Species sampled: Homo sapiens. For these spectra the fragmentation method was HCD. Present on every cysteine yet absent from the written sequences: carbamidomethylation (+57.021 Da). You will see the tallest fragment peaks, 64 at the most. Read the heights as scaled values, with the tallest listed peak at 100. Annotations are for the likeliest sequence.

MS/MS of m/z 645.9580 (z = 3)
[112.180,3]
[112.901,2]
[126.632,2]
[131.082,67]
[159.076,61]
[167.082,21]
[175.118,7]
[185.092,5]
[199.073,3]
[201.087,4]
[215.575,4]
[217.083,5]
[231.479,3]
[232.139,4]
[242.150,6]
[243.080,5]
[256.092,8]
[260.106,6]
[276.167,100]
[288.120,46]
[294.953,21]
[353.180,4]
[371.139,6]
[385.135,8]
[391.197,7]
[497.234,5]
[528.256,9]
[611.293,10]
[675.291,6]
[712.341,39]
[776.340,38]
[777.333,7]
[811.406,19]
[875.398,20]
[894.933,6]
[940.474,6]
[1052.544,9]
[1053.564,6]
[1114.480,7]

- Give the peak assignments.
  {"y1": 175.12, "y2": 276.17, "y3": 391.20, "y4": 528.26, "y5": 675.29, "y6": 776.34, "y7": 875.40, "b2": 159.08, "b3": 288.12, "y5-64": 611.29, "y6-64": 712.34, "y7-64": 811.41, "y9-64": 1052.54, "a2": 131.08, "int(SE-18)": 199.07, "int(AE)": 201.09, "int(SE)": 217.08, "int(LQ)": 242.15, "int(MQ)": 260.11}

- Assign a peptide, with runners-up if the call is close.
  - SAEMQGSELQVTM[+15.9949]HDTR | near certain

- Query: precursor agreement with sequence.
  Calc. m/z 645.9560, error +3.1 ppm.

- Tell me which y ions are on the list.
  y1, y2, y3, y4, y5, y6 and y7.

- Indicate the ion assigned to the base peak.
  What appears at m/z 276.167 is y2, namely the last 2 residues (TR), charge 1+.

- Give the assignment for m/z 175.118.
  That's y1 at m/z 175.118, in other words the last residue (R), charge 1+.